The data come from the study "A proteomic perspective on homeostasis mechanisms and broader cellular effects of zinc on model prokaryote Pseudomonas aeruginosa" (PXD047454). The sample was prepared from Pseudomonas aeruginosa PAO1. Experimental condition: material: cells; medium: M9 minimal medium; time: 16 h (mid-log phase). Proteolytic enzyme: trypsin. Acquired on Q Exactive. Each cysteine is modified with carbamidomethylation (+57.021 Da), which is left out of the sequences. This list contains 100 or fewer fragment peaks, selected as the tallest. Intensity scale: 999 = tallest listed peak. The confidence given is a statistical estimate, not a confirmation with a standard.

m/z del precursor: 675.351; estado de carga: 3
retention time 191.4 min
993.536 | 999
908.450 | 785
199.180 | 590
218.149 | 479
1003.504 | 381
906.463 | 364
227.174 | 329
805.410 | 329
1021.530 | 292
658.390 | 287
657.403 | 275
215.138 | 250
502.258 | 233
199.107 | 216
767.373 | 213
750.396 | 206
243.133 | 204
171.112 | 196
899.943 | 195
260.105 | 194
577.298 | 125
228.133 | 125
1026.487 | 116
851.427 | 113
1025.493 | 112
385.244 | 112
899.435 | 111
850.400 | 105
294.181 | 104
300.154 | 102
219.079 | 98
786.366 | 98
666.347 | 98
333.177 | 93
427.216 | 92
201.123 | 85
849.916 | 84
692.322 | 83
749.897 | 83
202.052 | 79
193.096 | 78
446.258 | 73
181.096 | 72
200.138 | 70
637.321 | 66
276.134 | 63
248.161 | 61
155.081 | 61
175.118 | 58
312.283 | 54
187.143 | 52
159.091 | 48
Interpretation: LIVCITEGIPTLDMLDAK with a sodium ion in place of a proton (+21.982 Da) (unlocalised)
Est. probability: 90%
Protein's organism: Pseudomonas aeruginosa
Marked peaks:
218.149 y2 +AK
333.177 y3 +D
446.258 y4 +L
577.298 y5 +M
692.322 y6 +D
805.410 y7 +L
906.463 y8 +T
1003.504 y9 +P
502.258 y9^2+
899.435 y16^2+
227.174 b2 +LI
851.427 b7
908.450 b8 +G
1021.530 b9 +I
200.138 y2-H2O
201.123 y2-NH3
199.180 a2
993.536 a9
171.112 int. GI
181.096 int. PT-H2O
187.143 int. IT-CO
199.107 int. PT
215.138 int. IT
260.105 int. VC
300.154 int. LDA
427.216 int. PTLD
899.943 y16^2+ isotope